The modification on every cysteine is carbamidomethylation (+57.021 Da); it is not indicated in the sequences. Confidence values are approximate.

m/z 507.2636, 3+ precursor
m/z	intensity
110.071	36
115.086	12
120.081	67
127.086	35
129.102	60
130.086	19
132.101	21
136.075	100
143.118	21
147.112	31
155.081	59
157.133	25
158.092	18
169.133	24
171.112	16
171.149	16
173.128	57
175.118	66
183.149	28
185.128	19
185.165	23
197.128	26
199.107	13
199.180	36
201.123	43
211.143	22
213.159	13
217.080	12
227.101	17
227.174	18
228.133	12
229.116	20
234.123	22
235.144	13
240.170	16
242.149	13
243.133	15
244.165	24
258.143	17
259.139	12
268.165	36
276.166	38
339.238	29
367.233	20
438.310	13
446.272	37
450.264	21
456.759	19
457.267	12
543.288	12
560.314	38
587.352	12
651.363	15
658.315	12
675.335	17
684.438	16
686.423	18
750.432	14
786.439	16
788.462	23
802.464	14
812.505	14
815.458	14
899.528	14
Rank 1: GPLVVYDTDNGITR (firm, 99%)
Mods: none
Chemical formula: C66H106N18O23
Theoretical neutral mass: 1518.7678 Da
Mass error: +0.8 ppm
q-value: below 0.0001
Protein match: Large ribosomal subunit protein uL4 C-terminal domain-containing protein (PANT1444_LOCUS7470, A0A7S0EDW9)
Observed mass: 1518.769 Da
Residues whose order the peaks leave open: G1-P2, V5-T8, G11-I12
Matched peaks:
175.12: y1
276.17: y2
446.27: y4
560.31: y5
675.34: y6
155.08: b2
268.17: b3
367.23: b4
158.09: y1-17
259.14: y2-17
543.29: y5-17
658.32: y6-17
127.09: a2
240.17: a3
339.24: a4
136.08: imm Y

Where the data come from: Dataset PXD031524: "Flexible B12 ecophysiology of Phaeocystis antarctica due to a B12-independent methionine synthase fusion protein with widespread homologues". Sample: Phaeocystis antarctica. Proteins were proteolysed with trypsin. The mass spectrometer was Q Exactive.